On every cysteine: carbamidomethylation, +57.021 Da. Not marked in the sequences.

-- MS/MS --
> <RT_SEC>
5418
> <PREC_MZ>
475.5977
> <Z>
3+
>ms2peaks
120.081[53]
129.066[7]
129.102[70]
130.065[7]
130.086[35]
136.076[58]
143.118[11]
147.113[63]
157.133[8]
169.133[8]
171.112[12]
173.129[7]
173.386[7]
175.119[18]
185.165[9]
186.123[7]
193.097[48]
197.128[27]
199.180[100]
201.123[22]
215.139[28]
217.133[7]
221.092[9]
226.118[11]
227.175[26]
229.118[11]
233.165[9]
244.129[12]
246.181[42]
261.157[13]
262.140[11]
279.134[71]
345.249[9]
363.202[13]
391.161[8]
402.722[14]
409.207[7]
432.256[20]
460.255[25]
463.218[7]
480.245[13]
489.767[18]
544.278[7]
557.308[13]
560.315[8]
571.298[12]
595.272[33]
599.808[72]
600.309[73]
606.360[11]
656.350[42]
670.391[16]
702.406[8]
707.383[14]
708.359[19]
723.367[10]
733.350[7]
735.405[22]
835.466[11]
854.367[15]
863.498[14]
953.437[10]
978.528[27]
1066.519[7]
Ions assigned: y1 +K (147.113) | y2 +V (246.181) | y3 +V (345.249) | y3^2+ (173.129) | y5 +NF (606.360) | y6 +E (735.405) | y7 +K (863.498) | y7^2+ (432.256) | y8 +D (978.528) | y8^2+ (489.767) | y9^2+ +Y (571.298) | y10^2+ +G (599.808) | y11^2+ +L (656.350) | b2 +IL (227.175) | y1-18 (129.102) | y1-17 (130.086) | b5-18 (544.278) | a2 (199.180) | internal-LG-28 (143.118) | internal-LG (171.112) | internal-GY-28 (193.097) | internal-GY (221.092) | internal-DK (244.129) | internal-ENF (391.161) | internal-NFVV (460.255) | immonium F (120.081) | immonium Y (136.076) | y10^2+ isotope (600.309)
Proposed peptide: ILGYDKENFVVK 99%
Theoretical neutral mass: 1423.7711 Da; Precursor mass error: +0.1 ppm; Bonds covered: 10 of 11; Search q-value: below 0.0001; Measured neutral mass: 1423.771 Da; Order taken from the database: N8-F9

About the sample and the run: Sample conditions: organism: human gut microbiota; material: fecal microbes (stool). The digest was prepared with trypsin. The fragmentation method was HCD, and the measurements were made on Orbitrap Fusion.